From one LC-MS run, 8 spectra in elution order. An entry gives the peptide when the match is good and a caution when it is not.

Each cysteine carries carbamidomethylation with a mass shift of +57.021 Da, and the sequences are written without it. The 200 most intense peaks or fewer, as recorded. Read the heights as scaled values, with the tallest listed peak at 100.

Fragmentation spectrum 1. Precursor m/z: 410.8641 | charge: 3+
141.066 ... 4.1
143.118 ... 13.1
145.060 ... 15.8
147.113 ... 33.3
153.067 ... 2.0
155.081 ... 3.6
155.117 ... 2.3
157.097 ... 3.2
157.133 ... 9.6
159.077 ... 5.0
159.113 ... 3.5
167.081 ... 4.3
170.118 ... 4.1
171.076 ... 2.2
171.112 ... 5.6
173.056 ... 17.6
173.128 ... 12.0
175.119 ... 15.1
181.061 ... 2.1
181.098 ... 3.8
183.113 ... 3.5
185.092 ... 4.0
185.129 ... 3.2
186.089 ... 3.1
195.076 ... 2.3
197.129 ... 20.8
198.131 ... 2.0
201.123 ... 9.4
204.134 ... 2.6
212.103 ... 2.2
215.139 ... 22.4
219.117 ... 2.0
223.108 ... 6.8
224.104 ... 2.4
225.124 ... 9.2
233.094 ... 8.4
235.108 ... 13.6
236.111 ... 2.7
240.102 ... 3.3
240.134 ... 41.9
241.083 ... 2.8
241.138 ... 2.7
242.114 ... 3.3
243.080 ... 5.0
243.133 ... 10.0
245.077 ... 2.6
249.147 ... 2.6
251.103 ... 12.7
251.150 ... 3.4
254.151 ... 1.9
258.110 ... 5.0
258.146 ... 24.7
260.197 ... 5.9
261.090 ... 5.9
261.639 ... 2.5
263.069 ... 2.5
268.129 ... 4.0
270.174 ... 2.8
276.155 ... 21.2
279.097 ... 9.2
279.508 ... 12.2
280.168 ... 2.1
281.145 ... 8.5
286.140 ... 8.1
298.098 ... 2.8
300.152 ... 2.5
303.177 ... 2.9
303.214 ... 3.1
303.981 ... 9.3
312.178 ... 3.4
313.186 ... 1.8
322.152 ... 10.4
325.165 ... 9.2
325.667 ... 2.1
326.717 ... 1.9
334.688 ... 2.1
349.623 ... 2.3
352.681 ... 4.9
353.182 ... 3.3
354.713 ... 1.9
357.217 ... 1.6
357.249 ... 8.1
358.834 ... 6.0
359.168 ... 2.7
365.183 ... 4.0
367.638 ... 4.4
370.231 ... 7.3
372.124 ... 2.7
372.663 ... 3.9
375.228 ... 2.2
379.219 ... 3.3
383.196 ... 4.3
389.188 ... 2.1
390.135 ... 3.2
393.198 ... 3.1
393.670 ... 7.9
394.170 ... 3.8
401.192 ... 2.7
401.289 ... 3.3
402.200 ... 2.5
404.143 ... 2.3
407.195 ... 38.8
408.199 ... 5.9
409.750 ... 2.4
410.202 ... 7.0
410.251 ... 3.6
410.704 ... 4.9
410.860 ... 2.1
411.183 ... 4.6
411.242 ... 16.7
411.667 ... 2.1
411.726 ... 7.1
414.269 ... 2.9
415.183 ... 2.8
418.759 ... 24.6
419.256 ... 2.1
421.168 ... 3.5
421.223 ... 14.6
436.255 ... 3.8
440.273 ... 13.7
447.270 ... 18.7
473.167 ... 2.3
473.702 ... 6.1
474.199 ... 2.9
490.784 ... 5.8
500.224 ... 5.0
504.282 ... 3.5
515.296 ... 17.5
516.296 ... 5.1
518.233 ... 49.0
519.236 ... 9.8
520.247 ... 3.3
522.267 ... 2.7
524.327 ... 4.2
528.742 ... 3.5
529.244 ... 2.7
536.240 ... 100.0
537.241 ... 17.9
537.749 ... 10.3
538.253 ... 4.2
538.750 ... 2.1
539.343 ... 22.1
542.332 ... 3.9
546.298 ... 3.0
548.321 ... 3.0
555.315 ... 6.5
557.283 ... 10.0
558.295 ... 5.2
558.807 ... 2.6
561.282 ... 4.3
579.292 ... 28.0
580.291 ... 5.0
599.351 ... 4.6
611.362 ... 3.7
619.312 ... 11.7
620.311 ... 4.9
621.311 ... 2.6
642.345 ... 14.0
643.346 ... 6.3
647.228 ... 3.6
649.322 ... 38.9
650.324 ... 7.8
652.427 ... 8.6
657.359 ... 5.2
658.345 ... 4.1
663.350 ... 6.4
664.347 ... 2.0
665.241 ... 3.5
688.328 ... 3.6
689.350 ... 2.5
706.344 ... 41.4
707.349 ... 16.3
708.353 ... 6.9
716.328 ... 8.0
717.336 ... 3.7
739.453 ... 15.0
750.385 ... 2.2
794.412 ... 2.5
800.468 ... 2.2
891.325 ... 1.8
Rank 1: no peptide assigned
Precursor neutral mass: 1229.570 Da

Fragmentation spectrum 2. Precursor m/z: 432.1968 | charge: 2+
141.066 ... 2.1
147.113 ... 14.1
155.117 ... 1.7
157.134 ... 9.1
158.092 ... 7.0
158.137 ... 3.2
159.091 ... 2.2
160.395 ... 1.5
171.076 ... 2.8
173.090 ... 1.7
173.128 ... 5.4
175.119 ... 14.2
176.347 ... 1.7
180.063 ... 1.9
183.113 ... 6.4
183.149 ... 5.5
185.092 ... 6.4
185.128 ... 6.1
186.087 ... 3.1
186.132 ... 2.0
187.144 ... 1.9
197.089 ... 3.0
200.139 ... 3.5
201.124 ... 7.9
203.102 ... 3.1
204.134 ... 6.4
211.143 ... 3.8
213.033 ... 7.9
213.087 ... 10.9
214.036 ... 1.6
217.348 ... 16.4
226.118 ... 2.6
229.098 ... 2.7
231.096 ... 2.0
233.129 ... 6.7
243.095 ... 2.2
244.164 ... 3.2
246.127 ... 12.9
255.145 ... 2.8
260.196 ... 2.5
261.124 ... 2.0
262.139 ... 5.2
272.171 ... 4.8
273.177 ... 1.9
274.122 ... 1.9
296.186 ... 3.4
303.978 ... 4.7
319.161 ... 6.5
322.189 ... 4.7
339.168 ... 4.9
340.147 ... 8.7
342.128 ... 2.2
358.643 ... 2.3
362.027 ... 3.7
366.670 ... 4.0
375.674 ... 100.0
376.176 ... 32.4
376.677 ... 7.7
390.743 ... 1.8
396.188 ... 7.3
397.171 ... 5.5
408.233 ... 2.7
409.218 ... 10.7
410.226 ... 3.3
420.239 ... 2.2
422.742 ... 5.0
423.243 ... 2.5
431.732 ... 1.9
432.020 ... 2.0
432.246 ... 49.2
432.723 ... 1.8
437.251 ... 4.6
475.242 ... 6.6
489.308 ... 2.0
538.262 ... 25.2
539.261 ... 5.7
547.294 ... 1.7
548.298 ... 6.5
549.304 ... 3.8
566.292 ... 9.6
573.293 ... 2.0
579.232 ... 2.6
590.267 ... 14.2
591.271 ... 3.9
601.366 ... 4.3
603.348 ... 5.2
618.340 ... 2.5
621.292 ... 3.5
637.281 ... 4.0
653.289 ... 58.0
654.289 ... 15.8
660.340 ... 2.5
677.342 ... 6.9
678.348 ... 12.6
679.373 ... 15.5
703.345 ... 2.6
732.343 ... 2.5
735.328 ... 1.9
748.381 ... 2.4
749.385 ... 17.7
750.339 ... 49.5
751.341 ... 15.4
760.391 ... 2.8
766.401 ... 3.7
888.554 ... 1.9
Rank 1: no confident match
Precursor neutral mass: 862.379 Da

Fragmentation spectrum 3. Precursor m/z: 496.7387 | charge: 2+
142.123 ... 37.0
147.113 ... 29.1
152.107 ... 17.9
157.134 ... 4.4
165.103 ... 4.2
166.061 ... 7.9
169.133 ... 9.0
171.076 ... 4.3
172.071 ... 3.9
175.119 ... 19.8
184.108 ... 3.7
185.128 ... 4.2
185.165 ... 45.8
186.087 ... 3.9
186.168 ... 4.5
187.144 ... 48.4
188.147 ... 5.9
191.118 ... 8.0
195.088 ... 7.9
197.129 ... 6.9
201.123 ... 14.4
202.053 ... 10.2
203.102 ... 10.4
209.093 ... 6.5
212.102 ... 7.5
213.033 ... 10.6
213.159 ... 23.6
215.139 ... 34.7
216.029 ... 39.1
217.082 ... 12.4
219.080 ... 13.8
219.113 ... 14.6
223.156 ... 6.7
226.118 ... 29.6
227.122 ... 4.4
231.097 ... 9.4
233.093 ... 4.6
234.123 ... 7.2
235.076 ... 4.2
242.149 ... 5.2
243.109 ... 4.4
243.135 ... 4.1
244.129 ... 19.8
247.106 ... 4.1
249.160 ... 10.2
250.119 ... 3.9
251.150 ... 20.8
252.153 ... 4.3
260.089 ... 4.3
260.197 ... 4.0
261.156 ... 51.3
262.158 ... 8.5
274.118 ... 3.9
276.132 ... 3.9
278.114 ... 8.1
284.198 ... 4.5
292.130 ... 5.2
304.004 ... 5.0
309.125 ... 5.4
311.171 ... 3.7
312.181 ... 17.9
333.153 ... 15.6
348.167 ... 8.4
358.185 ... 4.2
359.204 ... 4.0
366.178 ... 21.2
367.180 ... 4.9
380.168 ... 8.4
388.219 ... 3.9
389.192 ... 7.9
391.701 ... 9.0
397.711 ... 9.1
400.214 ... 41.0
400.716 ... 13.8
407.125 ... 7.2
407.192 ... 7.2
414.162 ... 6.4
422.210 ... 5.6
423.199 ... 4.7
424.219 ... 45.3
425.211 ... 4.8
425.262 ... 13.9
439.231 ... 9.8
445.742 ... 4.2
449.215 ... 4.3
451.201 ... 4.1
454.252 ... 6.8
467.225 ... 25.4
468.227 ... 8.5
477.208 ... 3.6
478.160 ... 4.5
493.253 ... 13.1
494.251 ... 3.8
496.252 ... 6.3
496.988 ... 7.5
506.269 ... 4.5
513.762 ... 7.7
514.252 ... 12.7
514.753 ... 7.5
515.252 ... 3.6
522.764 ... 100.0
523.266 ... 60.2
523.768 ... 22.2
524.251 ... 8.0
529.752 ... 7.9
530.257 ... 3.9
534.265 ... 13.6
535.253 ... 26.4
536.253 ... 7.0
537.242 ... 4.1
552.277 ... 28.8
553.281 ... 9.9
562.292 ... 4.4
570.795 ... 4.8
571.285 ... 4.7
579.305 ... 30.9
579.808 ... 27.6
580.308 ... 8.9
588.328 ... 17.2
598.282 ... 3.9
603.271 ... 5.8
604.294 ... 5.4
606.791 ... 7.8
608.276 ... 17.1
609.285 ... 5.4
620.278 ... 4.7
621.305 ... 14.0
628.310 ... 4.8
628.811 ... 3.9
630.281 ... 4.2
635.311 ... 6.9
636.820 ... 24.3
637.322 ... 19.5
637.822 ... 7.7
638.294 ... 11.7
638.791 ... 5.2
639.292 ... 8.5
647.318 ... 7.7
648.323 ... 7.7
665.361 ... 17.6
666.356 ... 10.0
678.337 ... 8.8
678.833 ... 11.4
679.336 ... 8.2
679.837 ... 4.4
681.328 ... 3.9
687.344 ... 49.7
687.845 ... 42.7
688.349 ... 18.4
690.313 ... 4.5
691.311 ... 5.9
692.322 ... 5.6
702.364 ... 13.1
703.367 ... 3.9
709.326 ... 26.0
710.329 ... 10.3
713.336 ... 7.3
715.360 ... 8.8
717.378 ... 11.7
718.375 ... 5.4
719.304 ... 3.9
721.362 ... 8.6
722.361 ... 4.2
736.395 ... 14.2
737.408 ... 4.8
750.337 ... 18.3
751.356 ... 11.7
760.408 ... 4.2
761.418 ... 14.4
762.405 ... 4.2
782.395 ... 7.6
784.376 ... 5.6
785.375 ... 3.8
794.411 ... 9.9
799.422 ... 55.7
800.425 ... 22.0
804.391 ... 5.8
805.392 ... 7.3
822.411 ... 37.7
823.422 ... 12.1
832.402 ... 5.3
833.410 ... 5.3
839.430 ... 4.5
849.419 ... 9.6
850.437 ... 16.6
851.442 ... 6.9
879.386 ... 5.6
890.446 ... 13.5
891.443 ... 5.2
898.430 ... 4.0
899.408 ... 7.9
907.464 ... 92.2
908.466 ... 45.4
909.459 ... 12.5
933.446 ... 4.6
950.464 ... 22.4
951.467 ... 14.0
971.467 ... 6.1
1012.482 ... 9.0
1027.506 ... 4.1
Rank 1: LEDEFPSR (0.25) or other (0.75)
Precursor neutral mass: 991.463 Da
Peak identities: y1 at 175.12, a2 at 215.14, b2 at 243.14, y3 at 359.20, y4 at 506.27, y5 at 635.31, y6 at 750.34, y7 at 879.39
Another precursor seems to contribute: LTDIHGNALQYNK, charge 3, m/z 496.26; its peaks: y1 at 147.11, y2 at 261.16, y3 at 424.22, y4 at 552.28, b5 at 580.31, y5 at 665.36, y6 at 736.40, b8 at 822.41, y7 at 850.44, y8 at 907.46

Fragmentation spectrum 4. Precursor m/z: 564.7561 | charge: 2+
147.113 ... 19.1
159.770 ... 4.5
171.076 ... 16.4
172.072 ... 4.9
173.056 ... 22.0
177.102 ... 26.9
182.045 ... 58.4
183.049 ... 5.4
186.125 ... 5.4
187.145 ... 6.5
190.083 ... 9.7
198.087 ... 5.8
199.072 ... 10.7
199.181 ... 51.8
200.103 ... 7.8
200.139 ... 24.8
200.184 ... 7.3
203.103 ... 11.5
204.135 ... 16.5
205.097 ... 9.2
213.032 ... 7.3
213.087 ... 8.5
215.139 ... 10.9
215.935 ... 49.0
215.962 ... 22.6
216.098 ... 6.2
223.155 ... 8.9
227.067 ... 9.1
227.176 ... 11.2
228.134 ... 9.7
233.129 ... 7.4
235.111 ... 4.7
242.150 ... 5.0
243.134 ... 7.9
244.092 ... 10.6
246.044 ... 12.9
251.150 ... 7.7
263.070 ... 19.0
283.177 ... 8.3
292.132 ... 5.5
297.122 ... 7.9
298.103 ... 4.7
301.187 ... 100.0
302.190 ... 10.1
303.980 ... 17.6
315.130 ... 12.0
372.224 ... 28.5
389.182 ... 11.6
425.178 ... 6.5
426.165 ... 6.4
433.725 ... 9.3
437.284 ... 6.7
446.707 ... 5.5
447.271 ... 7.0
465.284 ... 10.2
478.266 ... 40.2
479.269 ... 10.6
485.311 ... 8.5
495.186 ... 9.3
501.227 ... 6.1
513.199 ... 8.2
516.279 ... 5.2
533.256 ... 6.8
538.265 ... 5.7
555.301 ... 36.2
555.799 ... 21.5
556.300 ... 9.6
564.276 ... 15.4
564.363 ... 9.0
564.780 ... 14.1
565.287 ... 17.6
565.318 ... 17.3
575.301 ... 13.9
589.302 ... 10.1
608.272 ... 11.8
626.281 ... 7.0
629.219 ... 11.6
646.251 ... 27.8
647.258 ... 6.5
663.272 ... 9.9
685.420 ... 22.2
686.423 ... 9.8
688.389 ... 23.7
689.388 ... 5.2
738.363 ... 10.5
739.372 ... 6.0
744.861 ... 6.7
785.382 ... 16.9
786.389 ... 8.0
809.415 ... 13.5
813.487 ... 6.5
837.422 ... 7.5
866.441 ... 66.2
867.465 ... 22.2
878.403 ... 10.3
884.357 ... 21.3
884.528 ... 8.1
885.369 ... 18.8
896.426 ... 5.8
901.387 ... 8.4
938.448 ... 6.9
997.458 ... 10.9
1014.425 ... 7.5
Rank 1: DM(ox)PYQPFSK (0.25) or other (0.75)
Precursor neutral mass: 1127.498 Da
Peak identities: y1 at 147.11, b2-CH4SO at 199.07, b2 at 263.07, y7++ at 433.73, y4 at 478.27, y4 M+1 at 479.27, y5-NH3 at 589.30, y7 at 866.44
Another precursor seems to contribute: QDAQSLLAPGK, charge 2, m/z 564.31; its peaks: y2 at 204.14, b2 at 244.09, y3 at 301.19, b3 at 315.13, y4 at 372.22, y5 at 485.31, y7 at 685.42, y8 at 813.49

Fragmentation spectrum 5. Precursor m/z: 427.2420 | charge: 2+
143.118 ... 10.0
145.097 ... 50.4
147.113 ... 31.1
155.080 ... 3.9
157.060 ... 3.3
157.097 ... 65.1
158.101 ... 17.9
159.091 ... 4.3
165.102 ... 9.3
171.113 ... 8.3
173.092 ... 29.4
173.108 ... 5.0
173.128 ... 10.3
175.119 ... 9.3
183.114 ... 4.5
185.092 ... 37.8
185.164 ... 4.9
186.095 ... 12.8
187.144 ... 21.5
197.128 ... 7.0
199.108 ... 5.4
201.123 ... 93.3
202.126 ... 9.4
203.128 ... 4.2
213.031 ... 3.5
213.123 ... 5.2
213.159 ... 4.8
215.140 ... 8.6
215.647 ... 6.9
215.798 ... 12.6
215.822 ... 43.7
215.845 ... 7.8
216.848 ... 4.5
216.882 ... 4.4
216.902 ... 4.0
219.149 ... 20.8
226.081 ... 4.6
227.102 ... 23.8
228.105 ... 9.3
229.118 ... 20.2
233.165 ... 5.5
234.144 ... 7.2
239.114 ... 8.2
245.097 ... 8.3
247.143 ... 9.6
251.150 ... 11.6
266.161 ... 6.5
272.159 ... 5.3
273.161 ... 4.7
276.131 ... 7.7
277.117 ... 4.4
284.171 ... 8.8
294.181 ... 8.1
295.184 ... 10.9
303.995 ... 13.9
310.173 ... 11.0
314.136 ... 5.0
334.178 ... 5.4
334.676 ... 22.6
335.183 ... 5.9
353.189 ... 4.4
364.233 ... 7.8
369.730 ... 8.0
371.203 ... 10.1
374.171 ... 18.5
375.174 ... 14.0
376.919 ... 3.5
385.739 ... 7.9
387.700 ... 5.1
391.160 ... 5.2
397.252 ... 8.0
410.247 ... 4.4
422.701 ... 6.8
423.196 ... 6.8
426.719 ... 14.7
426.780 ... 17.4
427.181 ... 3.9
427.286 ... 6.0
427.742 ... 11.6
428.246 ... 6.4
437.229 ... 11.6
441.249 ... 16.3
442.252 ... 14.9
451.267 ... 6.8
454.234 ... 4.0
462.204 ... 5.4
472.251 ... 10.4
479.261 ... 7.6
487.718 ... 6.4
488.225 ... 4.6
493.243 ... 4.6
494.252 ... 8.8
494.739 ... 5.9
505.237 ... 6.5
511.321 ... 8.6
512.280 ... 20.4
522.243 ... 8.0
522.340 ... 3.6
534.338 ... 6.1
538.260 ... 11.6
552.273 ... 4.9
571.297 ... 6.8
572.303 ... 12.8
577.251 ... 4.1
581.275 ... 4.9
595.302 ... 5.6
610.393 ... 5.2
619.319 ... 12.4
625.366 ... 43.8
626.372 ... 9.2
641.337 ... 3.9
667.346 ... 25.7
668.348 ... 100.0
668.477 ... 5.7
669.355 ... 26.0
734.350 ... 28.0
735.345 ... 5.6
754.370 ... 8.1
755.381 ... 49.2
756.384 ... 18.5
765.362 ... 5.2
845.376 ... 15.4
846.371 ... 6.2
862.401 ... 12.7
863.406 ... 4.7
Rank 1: no confident match
Precursor neutral mass: 852.469 Da

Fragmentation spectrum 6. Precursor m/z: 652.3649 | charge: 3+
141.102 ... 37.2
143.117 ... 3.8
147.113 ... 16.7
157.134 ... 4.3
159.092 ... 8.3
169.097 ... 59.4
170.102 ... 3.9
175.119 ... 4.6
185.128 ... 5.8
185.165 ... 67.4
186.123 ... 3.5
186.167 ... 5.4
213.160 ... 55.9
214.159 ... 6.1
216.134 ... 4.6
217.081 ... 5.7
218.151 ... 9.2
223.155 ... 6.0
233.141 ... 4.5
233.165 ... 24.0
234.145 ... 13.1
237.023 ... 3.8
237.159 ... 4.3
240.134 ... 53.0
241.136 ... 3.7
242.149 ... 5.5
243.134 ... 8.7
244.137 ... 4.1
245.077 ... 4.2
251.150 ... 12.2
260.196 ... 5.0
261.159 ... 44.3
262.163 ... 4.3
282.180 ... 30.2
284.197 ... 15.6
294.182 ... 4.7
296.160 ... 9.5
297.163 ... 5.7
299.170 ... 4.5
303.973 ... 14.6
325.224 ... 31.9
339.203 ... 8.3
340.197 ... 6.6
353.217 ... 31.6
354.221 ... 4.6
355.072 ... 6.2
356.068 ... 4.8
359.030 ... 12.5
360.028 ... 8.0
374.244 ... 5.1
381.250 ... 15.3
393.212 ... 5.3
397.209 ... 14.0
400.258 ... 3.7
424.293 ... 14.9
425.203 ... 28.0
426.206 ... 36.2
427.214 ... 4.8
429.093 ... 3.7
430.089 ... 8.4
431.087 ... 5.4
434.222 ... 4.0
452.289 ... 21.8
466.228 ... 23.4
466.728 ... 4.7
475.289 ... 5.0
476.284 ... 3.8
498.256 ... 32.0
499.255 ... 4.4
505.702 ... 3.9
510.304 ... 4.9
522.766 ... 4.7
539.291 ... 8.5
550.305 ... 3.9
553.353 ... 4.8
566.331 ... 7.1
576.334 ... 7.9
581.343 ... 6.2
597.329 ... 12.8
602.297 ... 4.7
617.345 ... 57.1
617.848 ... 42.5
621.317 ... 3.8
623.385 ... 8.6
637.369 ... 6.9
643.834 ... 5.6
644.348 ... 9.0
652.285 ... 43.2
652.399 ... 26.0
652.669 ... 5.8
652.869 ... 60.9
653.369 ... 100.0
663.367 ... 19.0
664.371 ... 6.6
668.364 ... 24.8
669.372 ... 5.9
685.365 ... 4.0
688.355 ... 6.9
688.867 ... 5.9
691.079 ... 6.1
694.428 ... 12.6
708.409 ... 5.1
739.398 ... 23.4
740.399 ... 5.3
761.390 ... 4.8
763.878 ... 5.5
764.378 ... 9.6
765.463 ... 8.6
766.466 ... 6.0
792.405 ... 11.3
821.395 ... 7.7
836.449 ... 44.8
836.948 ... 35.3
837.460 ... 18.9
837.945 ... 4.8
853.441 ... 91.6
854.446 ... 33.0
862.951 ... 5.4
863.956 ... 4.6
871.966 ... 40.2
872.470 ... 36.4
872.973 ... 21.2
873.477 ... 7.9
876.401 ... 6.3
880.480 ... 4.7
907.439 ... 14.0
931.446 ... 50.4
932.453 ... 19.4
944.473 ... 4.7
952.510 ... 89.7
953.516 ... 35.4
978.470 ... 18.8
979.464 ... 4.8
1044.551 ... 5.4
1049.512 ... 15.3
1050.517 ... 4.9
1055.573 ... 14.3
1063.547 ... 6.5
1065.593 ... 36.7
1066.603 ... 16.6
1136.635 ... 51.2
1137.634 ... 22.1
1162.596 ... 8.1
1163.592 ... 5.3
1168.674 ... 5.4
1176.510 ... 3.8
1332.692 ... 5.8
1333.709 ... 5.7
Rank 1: not identified
Precursor neutral mass: 1954.073 Da

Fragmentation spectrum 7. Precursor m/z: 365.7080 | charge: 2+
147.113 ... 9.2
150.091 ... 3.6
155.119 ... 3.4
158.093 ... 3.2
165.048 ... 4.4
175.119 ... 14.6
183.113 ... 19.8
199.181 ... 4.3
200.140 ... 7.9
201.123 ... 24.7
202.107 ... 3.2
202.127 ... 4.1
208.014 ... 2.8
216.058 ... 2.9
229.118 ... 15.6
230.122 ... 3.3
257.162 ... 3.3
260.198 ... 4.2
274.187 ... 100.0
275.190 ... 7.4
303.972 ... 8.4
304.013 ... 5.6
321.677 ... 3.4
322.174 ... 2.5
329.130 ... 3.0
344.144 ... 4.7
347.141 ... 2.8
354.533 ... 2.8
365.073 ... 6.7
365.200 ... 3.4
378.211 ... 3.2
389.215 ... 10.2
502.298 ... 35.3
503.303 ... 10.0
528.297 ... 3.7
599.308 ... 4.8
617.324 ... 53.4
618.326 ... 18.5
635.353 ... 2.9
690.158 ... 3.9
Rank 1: no confident match
Precursor neutral mass: 729.401 Da

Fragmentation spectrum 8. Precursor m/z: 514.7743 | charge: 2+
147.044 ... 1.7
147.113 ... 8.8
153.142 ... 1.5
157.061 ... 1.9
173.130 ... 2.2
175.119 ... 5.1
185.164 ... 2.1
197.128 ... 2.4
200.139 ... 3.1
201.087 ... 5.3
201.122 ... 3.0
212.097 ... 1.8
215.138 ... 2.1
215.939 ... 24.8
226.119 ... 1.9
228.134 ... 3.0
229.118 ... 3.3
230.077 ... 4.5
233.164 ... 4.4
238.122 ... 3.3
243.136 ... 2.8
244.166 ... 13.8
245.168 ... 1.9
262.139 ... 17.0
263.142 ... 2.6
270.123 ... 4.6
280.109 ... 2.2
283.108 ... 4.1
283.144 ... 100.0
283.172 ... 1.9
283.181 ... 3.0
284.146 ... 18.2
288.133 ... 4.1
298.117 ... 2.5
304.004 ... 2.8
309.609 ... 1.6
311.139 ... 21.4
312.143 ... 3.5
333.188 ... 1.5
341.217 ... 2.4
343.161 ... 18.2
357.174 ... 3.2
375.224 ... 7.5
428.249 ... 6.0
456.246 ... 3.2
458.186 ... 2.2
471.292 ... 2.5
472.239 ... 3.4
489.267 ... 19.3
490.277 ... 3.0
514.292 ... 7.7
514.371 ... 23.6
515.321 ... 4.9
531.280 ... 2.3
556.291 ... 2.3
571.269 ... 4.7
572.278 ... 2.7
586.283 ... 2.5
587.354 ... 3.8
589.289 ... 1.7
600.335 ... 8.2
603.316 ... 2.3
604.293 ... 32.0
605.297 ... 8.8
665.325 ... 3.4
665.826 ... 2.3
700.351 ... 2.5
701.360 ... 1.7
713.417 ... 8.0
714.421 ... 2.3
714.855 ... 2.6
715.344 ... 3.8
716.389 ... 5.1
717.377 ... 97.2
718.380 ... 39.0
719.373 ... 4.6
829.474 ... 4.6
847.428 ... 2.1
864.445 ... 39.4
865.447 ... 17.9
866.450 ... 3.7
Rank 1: EWLENIPK (0.80) or other (0.20)
Precursor neutral mass: 1027.534 Da
Peak identities: y1 at 147.11, y2 at 244.17, y2 M+1 at 245.17, a2 at 288.13, b2-H2O at 298.12, y4 at 471.29, y5 at 600.34, y6 at 713.42, y6 M+1 at 714.42
Another precursor seems to contribute: YFLDNLDK, charge 2, m/z 514.26; its peaks: y2 at 262.14, b2 at 311.14, y3 at 375.22, y4 at 489.27, y5 at 604.29, y6 at 717.38, y7 at 864.45

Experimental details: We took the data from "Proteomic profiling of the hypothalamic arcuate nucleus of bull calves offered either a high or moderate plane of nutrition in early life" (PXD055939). This sample is of Bos taurus origin. The study asks how a high versus moderate plane of nutrition from 2 to 12 weeks of age affects the proteome of the hypothalamic arcuate nucleus in dairy bull calves, in the context of earlier reproductive development. Arcuate nucleus tissue was collected at 12 weeks of age from calves in both diet groups and analysed by label-free proteomics, alongside miRNA and mRNA sequencing. The sample: material: hypothalamic arcuate nucleus. Digestion was done with trypsin. Peptides were fragmented with HCD and the spectra were recorded on Q Exactive HF.